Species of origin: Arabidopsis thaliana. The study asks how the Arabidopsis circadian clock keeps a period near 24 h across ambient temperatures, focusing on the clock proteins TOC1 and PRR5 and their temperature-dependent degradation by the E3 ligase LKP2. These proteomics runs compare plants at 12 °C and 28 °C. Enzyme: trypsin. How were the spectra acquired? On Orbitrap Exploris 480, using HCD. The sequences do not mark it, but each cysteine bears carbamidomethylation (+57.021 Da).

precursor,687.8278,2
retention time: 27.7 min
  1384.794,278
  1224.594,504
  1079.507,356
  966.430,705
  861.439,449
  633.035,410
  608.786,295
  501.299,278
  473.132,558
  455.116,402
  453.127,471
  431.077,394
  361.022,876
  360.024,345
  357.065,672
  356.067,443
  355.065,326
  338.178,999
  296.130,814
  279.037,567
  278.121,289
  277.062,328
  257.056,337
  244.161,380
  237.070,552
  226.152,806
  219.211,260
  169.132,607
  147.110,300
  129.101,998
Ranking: {"SAHICSSMGPSIK": "90%"}
Modifications: only the fixed ones; Formula: C56H95N17O19S2; Error: -1.5 ppm; Share of listed intensity explained: 27%; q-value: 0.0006; Residues whose order the peaks leave open: S1-A2, C5-M8, G9-I12
Peak annotations: 129.101 = y1-H2O | 147.110 = y1 | 278.121 = b3-H2O | 296.130 = b3 | 501.299 = y5 | 608.786 = y11 2+ | 966.430 = y9 | 1079.507 = y10